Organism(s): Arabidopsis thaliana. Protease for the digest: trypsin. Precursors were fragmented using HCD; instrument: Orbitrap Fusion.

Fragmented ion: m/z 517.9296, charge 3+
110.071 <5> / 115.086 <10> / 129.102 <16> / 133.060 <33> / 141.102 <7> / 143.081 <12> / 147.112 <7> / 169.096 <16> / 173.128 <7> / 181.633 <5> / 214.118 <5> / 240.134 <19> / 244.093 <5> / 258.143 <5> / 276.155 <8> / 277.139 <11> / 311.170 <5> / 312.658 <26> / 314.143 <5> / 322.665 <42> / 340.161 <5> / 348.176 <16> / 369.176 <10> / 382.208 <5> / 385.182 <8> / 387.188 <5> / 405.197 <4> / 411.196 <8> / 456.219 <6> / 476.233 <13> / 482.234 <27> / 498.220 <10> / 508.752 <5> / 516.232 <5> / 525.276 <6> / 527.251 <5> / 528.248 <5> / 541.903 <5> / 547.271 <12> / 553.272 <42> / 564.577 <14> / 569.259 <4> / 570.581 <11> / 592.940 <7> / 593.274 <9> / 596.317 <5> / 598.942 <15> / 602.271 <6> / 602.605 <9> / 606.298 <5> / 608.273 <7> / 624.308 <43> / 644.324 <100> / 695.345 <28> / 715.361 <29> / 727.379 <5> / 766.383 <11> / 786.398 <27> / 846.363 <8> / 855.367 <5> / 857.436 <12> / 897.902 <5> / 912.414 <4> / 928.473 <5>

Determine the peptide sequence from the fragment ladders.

The 3+ precursor at m/z 517.9296 corresponds to a neutral mass of 1550.767 Da.

In the y series, reading runs from the C-terminus and begins at water plus a proton (19.018):
y1 147.112: +128.094 = K
y2 276.155: +129.043 = E
y3 405.197: +129.042 = E
y4 476.233: +71.036 = A
y5 547.271: +71.038 = A
y6 644.324: +97.053 = P
y7 715.361: +71.037 = A
y8 786.398: +71.037 = A
y9 857.436: +71.038 = A
y10 928.473: +71.037 = A
Interval from the last y ion to the full peptide (MH+): 623.30 = a gap of unknown composition

b ions read from the N-terminal end; the starting point is a proton (1.007):
b2 143.081: +142.074 = tentatively A + A
b3 240.134: +97.053 = P
b4 311.170: +71.036 = A
b5 382.208: +71.038 = A
b? 553.272: +171.064 = a gap, perhaps G + N
b? 624.308: +71.036 = A
b? 695.345: +71.037 = A
b? 766.383: +71.038 = A

Result: (142.074 Da)PAA(171.064 Da)AAAAAPAAEEK, incomplete where a mass is shown.

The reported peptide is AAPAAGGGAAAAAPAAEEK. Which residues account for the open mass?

AA weighs 142.074, for the gap of 142.074.
GGG weighs 171.064, for the gap of 171.064.
The whole peptide comes to 1550.769 Da, against 1550.767 measured.

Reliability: secure, 99%
Fragment ions:
ion	m/z
a2	115.086
y1-H2O	129.102
int(AP-CO)	141.102
b2	143.081
y1	147.112
int(AP)	169.096
int(AAA)	214.118
b3	240.134
y2-H2O	258.143
y2	276.155
b4	311.170
y6++	322.665
int(PAAE)	369.176
b5	382.208
y3-H2O	387.188
y3	405.197
int(PAAGGG)	411.196
y4	476.233
int(PAAEE)	498.220
a8	525.276
y5	547.271
b8	553.272
a9	596.317
b9-H2O	606.298
b9	624.308
y6	644.324
b10	695.345
y7	715.361
b11	766.383
y8	786.398
y9	857.436
y10	928.473